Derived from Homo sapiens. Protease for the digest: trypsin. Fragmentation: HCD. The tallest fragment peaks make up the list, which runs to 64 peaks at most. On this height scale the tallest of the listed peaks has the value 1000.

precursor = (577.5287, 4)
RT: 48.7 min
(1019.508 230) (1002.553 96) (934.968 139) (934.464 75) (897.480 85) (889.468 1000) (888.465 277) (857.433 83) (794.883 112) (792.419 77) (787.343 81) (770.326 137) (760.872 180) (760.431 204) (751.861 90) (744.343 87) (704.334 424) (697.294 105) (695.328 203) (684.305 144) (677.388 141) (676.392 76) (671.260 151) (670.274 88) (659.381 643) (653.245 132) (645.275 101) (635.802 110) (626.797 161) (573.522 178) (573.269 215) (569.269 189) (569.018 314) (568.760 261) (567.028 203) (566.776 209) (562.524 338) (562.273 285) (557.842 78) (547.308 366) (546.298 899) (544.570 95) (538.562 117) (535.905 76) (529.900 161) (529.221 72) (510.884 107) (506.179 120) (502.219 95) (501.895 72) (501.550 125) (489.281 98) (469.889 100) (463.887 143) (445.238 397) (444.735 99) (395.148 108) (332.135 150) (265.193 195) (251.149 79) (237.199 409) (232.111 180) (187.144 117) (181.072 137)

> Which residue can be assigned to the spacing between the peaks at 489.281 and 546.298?
A gap of 57.017 fits glycine (G), residue mass 57.021.

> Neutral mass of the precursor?
(m/z − 1.00728) × 4 = 2306.086 Da.

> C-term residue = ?
R, arginine.

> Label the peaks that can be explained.
489.28 -> y4+, 546.30 -> y5+ +G, 659.38 -> y6+ +L, 760.43 -> y7+ +T, 897.48 -> y8+ +H, 635.80 -> y11++ +EED, 704.33 -> y12++ +H, 469.89 -> y12+++, 760.87 -> y13++ +L, 934.46 -> y16++ +TFV, 181.07 -> b1+ +(carb)-H, 787.34 -> b6+, 562.27 -> y10-H2O++, 626.80 -> y11-H2O++, 695.33 -> y12-H2O++, 751.86 -> y13-H2O++, 670.27 -> b5-H2O+, 573.27 -> parent-NH3++++, 573.52 -> parent-NH3++++ iso1, 934.97 -> y16++ iso1

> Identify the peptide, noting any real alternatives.
(carb)-HC(cam)VTFVLHEEDHTLGNSLR, probability 99%

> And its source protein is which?
DNA-directed RNA polymerases I and III subunit RPAC2 (POLR1D, P0DPB6), residues 38 to 56.

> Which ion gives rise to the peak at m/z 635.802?
The identity of the m/z 635.802 peak is y11++: the last 11 residues (EEDHTLGNSLR), charge 2+.